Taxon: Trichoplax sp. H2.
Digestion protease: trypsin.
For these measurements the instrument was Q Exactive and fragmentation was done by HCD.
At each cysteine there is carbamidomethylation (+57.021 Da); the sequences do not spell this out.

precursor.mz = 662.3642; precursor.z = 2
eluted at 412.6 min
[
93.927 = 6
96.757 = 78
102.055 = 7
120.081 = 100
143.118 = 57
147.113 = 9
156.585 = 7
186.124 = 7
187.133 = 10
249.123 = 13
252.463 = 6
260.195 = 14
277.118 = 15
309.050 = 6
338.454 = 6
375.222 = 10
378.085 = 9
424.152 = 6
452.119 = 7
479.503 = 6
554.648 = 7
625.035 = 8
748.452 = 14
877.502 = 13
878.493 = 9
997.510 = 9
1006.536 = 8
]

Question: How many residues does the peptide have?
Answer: Residue count: 11.

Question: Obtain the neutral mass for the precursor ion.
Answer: Mass (neutral) 1322.714 Da, computed as (m/z − 1.00728) × 2.

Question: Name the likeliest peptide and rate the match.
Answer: {"GIFEELFLDLK": "99%"}

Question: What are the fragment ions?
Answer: {"147.113": "y1", "260.195": "y2", "375.222": "y3", "748.452": "y6", "877.502": "y7", "1006.536": "y8", "143.118": "a2", "249.123": "internal-FE-CO", "277.118": "internal-FE", "102.055": "immonium E", "120.081": "immonium F"}